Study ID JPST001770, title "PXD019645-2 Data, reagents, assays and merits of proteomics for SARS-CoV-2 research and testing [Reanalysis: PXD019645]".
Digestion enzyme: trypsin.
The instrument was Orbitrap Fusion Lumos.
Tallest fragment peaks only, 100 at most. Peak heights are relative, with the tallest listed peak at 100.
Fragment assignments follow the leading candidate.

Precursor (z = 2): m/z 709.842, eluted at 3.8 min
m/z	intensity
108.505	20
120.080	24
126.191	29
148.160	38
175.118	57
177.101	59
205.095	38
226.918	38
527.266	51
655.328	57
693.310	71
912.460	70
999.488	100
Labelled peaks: 175.118 (y1+ +R), 527.266 (y4+ +SHQ), 655.328 (y5+ +Q), 912.460 (y8+ +SGL), 999.488 (y9+ +S), 205.095 (b2+ +GF), 177.101 (a2+), 120.080 (imm F)
Proposed peptide: GFSQSSGLQSHQR
Estimated probability: 99%
PTMs: none
Elemental formula: C58H91N21O21
Calculated monoisotopic mass: 1417.6698 Da
Share of listed intensity explained: 70%
Cleavages seen: 6 of 12
Precursor neutral mass: 1417.669 Da
Order not shown by the fragments: G1-F2, S3-Q4, S6-L8, S10-Q12